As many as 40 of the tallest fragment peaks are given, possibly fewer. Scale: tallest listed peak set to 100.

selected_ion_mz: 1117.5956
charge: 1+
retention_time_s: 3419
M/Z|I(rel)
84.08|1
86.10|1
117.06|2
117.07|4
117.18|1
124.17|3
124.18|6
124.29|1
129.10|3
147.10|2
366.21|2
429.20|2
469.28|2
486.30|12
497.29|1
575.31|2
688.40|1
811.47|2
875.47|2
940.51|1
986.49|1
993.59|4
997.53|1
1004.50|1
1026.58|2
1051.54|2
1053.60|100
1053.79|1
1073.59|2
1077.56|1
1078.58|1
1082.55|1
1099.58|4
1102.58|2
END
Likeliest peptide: LEM[+15.9949]IEPRTL 90%
Molecular formula: C48H84N12O16S; Precursor error: +3.1 ppm; Explained intensity: 72%; Backbone bonds with an ion: 4 of 8; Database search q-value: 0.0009; Protein match: Small ribosomal subunit protein uS9 (RPS16, P62249); Stretches of unproven order: M3-E5, P6-T8
What each peak is: 86.10 is immonium L/I, 469.28 is y4-NH3, 486.30 is y4, 811.47 is y7-CH4SO, 875.47 is y7, 940.51 is y8-CH4SO, 986.49 is b8, 1004.50 is y8, 1053.60 is precursor-CH4SO, 1099.58 is precursor-H2O

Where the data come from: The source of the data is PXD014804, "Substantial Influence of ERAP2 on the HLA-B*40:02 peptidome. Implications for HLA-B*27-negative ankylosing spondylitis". Origin (species): Homo sapiens. Sample preparation did not include digestion with a protease. Precursors were fragmented using HCD; instrument: Q Exactive.